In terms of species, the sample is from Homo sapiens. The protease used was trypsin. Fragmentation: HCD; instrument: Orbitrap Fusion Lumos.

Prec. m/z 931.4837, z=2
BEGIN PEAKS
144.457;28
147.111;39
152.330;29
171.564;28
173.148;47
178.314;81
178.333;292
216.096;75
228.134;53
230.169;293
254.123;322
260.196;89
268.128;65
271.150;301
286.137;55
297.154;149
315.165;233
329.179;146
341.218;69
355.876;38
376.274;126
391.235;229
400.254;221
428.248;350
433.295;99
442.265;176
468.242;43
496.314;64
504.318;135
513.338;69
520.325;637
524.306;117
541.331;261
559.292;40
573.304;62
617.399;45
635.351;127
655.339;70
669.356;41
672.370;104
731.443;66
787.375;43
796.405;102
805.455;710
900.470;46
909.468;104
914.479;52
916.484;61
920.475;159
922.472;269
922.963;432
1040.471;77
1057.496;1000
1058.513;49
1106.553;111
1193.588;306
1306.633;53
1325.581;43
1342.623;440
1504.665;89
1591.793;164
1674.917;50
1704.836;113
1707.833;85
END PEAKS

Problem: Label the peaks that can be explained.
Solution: 1057.496 b9, 805.455 y6, 520.325 y3, 1342.623 b12, 922.963 parent-NH3²⁺, 254.123 b2-NH3, 1193.588 y9, 271.150 b2, 230.169 cleaved tag, 922.472 parent-H2O²⁺, 1591.793 y13, 920.475 y7, 635.351 y4, 376.274 y1, 1106.553 y8, 796.405 y13²⁺, 433.295 y2, 1040.471 b9-NH3, 268.128 internal PTS-H2O, 286.137 internal PTS, 1325.581 b12-NH3, 669.356 b6

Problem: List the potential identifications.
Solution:
1. NRPTSISWDGLDSGK[TMT6plex] | confident, 99%

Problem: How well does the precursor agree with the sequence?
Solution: The calculated m/z is 931.4839, so the error is -0.2 ppm.

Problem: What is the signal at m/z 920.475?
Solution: What appears at m/z 920.475 is y7, namely the last 7 residues (DGLDSGK), charge 1+.

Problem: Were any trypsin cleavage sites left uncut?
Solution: Missed sites: 0.